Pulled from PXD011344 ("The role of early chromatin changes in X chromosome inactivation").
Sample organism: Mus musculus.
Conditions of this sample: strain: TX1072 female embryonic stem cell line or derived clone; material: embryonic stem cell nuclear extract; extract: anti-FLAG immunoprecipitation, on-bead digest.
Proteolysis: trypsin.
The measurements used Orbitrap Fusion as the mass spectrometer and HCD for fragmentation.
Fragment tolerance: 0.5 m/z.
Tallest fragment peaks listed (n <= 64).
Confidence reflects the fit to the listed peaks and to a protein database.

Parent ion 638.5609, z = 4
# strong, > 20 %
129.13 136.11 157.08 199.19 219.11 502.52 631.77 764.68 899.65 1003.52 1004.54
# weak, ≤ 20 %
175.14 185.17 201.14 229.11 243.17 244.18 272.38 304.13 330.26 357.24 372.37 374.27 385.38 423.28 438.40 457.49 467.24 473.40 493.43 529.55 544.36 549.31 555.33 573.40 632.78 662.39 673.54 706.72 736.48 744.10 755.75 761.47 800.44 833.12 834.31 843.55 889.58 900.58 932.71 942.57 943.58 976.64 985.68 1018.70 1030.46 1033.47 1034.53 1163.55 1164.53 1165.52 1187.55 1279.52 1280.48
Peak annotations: 502.52 = y_10++, 129.13 = a_2, 1003.52 = y_10, 157.08 = b_2, 761.47 = y_22+++, 229.11 = y_2-NH3, 833.12 = y_16++, 1018.70 = y_20++, 175.14 = y_1, 889.58 = y_17++, 544.36 = y_5, 438.40 = y_8++, 932.71 = y_9 or y_18++, 555.33 = b_6-H2O, 385.38 = b_4, 357.24 = y_3-NH3 or a_4, 573.40 = b_6, 374.27 = y_3, 330.26 = y_6++, 473.40 = y_4
Best candidate: GVIDMGNSLIERGAC(diox)AGSEDAVKAR (confidence 0.80)
Observed mass: 2550.214 Da